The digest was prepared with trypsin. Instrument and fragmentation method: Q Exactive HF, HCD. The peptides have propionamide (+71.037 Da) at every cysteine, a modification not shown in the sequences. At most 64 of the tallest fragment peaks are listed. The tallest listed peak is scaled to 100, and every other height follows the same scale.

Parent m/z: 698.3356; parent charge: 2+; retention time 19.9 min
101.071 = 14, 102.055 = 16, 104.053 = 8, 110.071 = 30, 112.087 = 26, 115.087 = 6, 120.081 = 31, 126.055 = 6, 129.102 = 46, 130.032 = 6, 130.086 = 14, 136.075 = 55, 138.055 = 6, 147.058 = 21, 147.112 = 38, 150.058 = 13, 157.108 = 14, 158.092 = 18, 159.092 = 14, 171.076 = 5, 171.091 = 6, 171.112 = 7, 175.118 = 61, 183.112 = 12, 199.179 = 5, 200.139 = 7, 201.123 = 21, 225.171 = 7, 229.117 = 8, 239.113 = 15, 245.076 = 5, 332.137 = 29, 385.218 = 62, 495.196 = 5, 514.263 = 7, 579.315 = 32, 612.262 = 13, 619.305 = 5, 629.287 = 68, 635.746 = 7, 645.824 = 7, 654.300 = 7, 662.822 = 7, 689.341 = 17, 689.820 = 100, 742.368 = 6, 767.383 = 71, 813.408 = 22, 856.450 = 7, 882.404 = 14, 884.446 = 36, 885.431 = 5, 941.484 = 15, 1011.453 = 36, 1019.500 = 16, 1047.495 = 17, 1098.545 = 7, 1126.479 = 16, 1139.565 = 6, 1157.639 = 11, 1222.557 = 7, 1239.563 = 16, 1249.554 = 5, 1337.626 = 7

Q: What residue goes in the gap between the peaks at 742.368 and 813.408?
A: The gap amounts to 71.040; the matching residue is alanine (A) at residue mass 71.037.

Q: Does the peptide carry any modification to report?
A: No, none to report.

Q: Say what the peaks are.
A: y1+ +R (175.118), y5+ (654.300), y6+ +L (767.383), y7+ +D (882.404), y8+ +E (1011.453), y9+ +D (1126.479), y10+ +L (1239.563), b3+ +RLD (385.218), b4+ +E (514.263), b5+ +D (629.287), b6+ +L (742.368), b7+ +A (813.408), b8+ +A (884.446), y1-H2O+ (157.108), y1-NH3+ (158.092), y2-NH3+ (332.137), y3-NH3+ (495.196), b5-NH3+ (612.262), a8+ (856.450), precursor-NH3++ (689.820), int. LD-CO (201.123), int. LD (229.117), int. DE (245.076), immonium E (102.055), immonium R-NH3 (112.087), immonium Y (136.075)

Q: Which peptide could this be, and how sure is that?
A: RLDEDLAAYCR - secure, 99%

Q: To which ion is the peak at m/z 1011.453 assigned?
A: The annotation at m/z 1011.453 is y8+, which stands for the last 8 residues (EDLAAYCR), charge 1+.

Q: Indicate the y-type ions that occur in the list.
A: y1, y5, y6, y7, y8, y9 and y10.